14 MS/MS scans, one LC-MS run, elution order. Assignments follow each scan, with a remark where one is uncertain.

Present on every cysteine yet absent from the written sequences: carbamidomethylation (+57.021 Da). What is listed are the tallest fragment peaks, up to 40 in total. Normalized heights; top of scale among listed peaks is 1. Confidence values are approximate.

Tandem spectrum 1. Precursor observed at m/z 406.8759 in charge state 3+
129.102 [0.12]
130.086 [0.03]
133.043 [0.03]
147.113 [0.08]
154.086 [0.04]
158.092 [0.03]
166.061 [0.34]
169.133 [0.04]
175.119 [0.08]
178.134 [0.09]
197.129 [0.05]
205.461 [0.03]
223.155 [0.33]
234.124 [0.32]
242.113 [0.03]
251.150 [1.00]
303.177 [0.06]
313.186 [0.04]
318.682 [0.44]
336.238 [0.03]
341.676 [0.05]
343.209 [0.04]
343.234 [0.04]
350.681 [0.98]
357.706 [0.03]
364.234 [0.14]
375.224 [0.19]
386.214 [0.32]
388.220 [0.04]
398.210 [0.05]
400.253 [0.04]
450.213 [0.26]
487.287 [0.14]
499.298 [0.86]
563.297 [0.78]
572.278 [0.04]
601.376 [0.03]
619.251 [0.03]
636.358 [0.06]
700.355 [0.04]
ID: SKENCISGPVK, 90%
Elemental formula: C50H87N15O18S | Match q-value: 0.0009 | Organism: Homo sapiens
Fragment ions: y_1-H2O (129.102); y_1-NH3 (130.086); imm C(cam) (133.043); y_1 (147.113); y_3 (343.234); y_4 (400.253); y_5 (487.287); b_5 (619.251)

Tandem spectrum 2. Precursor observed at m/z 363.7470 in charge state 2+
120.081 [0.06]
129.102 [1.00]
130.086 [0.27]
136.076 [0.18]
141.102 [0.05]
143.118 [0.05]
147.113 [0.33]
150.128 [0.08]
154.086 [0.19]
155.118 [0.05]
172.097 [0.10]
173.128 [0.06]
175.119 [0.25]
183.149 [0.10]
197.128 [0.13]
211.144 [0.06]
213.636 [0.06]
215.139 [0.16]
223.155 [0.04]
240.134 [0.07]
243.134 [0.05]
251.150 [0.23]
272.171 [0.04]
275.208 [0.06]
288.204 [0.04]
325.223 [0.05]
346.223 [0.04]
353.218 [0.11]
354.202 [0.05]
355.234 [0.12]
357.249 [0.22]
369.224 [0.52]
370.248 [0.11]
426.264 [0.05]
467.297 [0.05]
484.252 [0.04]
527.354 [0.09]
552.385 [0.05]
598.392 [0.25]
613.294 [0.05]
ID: KAGLPIK, 99%
Elemental formula: C34H63N9O8 | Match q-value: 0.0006 | Organism: Homo sapiens
Fragment ions: y_1-H2O (129.102); y_1-NH3 (130.086); y_1 (147.113); b_3-NH3 (240.134); b_4-NH3 (353.218); prec-NH3^2 (355.234); y_3 (357.249); b_4 (370.248); b_5 (467.297); y_5 (527.354); y_6 (598.392)

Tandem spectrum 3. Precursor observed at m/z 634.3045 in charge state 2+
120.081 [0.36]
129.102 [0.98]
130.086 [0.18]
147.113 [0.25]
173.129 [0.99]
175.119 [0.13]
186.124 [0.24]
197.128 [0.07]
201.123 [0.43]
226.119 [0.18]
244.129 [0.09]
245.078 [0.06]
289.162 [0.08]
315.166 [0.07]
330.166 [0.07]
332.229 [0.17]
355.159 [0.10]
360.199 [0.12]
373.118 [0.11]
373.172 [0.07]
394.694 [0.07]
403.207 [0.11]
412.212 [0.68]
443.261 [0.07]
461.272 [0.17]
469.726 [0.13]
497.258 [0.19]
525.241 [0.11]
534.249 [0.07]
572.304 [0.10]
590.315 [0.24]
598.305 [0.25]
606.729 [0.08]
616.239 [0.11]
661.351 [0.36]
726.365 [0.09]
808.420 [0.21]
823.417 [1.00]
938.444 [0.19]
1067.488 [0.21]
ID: ITDDGIQAFCK, 90%
Elemental formula: C54H86N14O19S | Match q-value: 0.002 | Organism: Homo sapiens
Fragment ions: imm F (120.081); y_1-H2O (129.102); y_1-NH3 (130.086); y_1 (147.113); b_2-H2O (197.128); b_3 (330.166); y_7^2 (412.212); y_8^2 (469.726); y_7 (823.417); y_8 (938.444)

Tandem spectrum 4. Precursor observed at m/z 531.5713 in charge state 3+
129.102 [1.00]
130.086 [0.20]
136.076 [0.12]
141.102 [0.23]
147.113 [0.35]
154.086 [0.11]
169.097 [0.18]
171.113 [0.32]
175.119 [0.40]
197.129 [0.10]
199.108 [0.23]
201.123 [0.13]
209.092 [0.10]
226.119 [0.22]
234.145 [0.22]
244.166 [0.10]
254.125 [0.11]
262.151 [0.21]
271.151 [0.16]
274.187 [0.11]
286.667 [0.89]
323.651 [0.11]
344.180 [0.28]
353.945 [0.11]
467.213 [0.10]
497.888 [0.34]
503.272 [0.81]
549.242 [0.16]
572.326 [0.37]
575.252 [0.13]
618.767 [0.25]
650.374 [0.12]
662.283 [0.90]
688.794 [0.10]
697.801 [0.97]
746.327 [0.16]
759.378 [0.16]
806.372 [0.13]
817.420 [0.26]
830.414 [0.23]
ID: TPASSSEMDDGPSRR, 99%
Elemental formula: C61H101N21O27S | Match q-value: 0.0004 | Organism: Homo sapiens
Fragment ions: internal-PA-CO (141.102); internal-PA (169.097); a_2 (171.113); y_1 (175.119); b_2 (199.108); y_5^2 (286.667); y_6^2 (344.180); y_8^2 (467.213); y_14^3 (497.888); y_5 (572.326); y_10^2 (575.252); y_11^2 (618.767); y_12^2 (662.283); y_13-H2O^2 (688.794); y_13^2 (697.801); y_14^2 (746.327)

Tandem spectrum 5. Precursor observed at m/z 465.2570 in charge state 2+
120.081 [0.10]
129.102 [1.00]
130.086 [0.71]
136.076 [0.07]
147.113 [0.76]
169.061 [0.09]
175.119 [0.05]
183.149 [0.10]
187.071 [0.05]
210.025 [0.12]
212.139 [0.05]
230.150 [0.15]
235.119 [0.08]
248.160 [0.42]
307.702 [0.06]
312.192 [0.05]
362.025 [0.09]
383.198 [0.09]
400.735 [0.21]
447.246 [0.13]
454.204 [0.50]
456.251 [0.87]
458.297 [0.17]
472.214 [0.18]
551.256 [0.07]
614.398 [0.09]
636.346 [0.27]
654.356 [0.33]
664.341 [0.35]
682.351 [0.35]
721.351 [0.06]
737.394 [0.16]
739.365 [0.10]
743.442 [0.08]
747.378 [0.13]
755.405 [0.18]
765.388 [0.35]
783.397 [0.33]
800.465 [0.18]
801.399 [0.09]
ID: KEEKPNGK, 75%; something else, 25%
Fragment ions: y_1-H2O (129.102); y_1-NH3 (130.086); y_1 (147.113); a_2 (230.150); b_7-H2O^2 (383.198); prec-H2O^2 (456.251); y_6-H2O (654.356); a_7 (755.405); b_7-H2O (765.388); b_7 (783.397); y_7 (801.399)

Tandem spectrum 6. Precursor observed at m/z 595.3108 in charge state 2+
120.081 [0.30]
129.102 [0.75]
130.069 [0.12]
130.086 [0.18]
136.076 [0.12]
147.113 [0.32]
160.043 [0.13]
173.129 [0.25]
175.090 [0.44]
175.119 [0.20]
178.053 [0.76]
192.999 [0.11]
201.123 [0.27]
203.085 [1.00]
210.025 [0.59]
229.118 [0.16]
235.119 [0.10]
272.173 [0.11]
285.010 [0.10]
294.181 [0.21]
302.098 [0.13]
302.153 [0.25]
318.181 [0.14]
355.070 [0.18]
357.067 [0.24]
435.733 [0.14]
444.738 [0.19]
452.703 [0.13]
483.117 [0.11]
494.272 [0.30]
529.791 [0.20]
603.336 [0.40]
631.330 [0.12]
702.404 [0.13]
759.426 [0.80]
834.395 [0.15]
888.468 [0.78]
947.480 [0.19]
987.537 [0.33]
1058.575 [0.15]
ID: MAVEGVWNRK, 99%
Elemental formula: C52H84N16O14S | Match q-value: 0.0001 | Organism: Homo sapiens
Fragment ions: y_1-H2O (129.102); y_1-NH3 (130.086); y_1 (147.113); a_2 (175.090); internal-VE-CO (201.123); b_2 (203.085); internal-VE (229.118); b_3 (302.153); y_7-H2O^2 (435.733); y_7^2 (444.738); y_8^2 (494.272); y_9^2 (529.791); y_4 (603.336); y_5 (702.404); y_6 (759.426); y_7 (888.468); y_8 (987.537); y_9 (1058.575)

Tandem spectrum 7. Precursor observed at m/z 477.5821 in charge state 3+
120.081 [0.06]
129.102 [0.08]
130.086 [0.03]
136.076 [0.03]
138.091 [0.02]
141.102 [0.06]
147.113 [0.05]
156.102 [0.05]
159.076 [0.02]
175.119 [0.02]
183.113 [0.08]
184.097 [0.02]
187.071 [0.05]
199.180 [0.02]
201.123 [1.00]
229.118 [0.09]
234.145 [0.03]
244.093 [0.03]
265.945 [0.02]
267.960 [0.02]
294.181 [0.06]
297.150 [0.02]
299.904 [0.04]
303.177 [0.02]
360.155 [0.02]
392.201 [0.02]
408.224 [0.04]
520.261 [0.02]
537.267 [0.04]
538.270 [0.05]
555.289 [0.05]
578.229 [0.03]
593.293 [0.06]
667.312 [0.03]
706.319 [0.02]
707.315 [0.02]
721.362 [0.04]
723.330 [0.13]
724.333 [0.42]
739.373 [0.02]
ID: SRPVDPSVPFDSK, 90%
Elemental formula: C63H99N17O21 | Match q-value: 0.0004 | Organism: Homo sapiens
Fragment ions: imm F (120.081); y_1-H2O (129.102); y_1-NH3 (130.086); y_1 (147.113); y_2 (234.145); y_5^2 (297.150); b_5 (555.289); y_5 (593.293); b_7-H2O (721.362); b_7 (739.373)

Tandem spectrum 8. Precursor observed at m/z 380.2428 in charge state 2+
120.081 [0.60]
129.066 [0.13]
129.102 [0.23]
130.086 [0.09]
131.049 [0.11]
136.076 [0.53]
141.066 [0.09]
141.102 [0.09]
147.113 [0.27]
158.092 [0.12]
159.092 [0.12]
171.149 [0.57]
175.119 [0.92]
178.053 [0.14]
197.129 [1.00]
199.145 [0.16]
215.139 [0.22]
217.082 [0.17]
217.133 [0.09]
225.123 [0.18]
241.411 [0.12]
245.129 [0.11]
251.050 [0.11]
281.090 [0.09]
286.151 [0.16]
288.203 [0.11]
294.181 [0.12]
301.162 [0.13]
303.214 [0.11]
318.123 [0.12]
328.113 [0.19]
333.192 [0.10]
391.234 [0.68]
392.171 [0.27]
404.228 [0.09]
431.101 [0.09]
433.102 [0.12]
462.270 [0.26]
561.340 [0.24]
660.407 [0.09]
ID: VVVAPFK, 99%
Elemental formula: C38H62N8O8 | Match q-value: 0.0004 | Organism: Homo sapiens
Fragment ions: imm F (120.081); y_1-H2O (129.102); y_1-NH3 (130.086); y_1 (147.113); a_2 (171.149); b_2 (199.145); y_2 (294.181); y_3 (391.234); y_4 (462.270); y_5 (561.340); y_6 (660.407)

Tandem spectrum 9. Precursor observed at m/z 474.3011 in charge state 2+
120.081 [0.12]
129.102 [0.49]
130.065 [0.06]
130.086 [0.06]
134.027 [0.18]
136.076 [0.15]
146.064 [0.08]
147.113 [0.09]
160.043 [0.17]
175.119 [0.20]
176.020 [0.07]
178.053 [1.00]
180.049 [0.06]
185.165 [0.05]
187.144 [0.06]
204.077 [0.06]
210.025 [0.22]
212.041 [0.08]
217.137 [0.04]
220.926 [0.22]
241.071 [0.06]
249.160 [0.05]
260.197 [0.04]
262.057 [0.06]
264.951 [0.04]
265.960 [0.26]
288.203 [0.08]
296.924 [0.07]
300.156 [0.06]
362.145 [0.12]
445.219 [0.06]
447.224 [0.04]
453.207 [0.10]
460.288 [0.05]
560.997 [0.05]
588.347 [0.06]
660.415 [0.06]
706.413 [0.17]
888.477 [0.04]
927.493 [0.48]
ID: LKDLAFLK, 90%
Elemental formula: C46H78N10O11 | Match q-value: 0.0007 | Organism: Homo sapiens
Fragment ions: imm F (120.081); y_1-H2O (129.102); y_1-NH3 (130.086); y_1 (147.113); y_2 (260.197); y_4-H2O (460.288); y_6 (706.413)

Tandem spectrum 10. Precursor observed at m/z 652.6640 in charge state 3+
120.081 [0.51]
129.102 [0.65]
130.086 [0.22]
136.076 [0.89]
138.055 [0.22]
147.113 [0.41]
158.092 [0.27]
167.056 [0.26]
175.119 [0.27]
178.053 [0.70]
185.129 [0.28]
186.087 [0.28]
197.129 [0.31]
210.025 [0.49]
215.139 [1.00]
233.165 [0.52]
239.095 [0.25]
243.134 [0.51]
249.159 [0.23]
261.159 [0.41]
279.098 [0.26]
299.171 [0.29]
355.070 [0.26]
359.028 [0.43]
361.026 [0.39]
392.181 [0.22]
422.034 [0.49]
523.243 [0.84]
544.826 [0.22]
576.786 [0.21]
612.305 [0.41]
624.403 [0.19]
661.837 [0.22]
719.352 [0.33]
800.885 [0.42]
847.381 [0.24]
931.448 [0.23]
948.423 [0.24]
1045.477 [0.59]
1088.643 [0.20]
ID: ELLYDVAGSDKYQVNNK, 99%
Elemental formula: C86H134N22O30 | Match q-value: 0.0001 | Organism: Homo sapiens
Fragment ions: y_1-H2O (129.102); y_1-NH3 (130.086); imm Y (136.076); y_1 (147.113); a_2 (215.139); b_2 (243.134); y_2 (261.159); internal-LYD (392.181); y_10^2 (576.786); y_11^2 (612.305); y_12^2 (661.837); y_13^2 (719.352); y_14^2 (800.885); b_10-H2O (1045.477)

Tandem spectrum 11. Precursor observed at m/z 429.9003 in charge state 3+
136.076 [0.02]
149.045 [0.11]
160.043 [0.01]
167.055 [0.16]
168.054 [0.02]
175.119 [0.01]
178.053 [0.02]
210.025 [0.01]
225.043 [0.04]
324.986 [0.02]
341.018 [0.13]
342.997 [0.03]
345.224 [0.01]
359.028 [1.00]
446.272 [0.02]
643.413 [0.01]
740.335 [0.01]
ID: LEHWYITGLR, 90%
Elemental formula: C61H90N16O15 | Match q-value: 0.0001 | Organism: Homo sapiens
Fragment ions: imm Y (136.076); y_1 (175.119); y_3 (345.224); y_4 (446.272)

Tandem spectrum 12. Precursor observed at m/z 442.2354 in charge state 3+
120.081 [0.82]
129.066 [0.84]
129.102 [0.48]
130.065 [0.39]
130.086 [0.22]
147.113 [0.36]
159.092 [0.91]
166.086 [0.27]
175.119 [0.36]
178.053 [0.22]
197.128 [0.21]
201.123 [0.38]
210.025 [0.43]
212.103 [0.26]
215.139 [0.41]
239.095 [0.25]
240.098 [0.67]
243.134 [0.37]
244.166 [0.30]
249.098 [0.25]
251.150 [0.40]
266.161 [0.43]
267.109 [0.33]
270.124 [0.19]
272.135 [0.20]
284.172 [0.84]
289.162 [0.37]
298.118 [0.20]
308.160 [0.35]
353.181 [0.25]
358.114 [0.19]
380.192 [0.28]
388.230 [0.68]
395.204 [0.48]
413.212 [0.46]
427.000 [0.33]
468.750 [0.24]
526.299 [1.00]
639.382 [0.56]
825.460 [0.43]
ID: EQIEWLIEHK, 99%
Elemental formula: C61H93N15O18 | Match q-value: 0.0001 | Organism: Homo sapiens
Fragment ions: y_1-H2O (129.102); y_1-NH3 (130.086); y_1 (147.113); imm W (159.092); b_2-H2O (240.098); y_2-H2O (266.161); y_2 (284.172); b_3-H2O (353.181); internal-IEH (380.192); y_3-H2O (395.204); y_3 (413.212); y_7-H2O^2 (468.750); y_4 (526.299); y_5 (639.382); y_6 (825.460)

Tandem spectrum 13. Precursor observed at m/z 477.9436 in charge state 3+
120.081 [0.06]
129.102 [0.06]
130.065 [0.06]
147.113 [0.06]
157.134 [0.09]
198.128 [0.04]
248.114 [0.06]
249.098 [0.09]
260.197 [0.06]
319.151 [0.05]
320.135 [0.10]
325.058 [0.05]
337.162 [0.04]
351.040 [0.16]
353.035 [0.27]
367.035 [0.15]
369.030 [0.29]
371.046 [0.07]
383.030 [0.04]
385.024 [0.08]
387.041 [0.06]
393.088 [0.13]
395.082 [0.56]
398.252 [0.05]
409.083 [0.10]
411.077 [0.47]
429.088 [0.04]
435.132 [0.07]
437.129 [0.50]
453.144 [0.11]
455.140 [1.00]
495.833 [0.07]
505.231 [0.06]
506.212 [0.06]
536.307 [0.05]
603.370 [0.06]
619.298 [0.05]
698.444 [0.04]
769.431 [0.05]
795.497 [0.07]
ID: (pyro)-QHAWLPLTIEIK, 90%
Elemental formula: C69H106N16O17 | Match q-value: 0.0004 | Organism: Homo sapiens
Fragment ions: y_1-H2O (129.102); y_1 (147.113); b_2 (249.098); y_2 (260.197); b_3 (320.135); y_7-H2O^2 (398.252); b_4 (506.212); y_5 (603.370); b_5 (619.298); y_6-H2O (698.444); y_7-H2O (795.497)

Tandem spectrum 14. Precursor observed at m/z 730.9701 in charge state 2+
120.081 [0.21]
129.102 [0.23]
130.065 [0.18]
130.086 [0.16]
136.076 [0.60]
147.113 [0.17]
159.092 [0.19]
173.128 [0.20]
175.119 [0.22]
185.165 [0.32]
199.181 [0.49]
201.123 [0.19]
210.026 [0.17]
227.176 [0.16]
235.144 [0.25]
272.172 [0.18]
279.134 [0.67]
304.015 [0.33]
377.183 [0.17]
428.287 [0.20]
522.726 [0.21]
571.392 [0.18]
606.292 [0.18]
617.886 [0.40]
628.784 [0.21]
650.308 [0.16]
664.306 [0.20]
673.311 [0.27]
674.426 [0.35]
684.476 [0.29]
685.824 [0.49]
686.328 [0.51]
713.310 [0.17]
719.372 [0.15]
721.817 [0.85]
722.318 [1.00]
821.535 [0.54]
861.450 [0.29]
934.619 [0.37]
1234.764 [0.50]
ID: ILGGSVLHLVLALR, 99%
Elemental formula: C68H121N19O16 | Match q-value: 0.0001 | Organism: Homo sapiens
Fragment ions: y_1 (175.119); a_2 (199.181); b_2 (227.176); y_5 (571.392); y_12^2 (617.886); y_13^2 (674.426); y_6 (684.476); y_7 (821.535); y_8 (934.619); y_12 (1234.764)

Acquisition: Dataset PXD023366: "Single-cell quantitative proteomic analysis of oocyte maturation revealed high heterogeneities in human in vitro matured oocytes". Biological source: Homo sapiens. Single-cell label-free proteomics compared human oocytes at the germinal vesicle (immature) stage with metaphase II oocytes matured in vitro or in vivo, to describe protein changes during maturation and heterogeneity of in vitro matured oocytes. Several oocytes were often taken from the same donor. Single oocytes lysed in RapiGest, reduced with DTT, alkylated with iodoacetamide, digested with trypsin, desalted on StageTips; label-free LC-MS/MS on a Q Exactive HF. The sample: material: oocyte (single cell); time: germinal vesicle stage; treatment: none (immature). Enzyme used for proteolysis: trypsin. The fragmentation method was HCD, and the measurements were made on Q Exactive HF.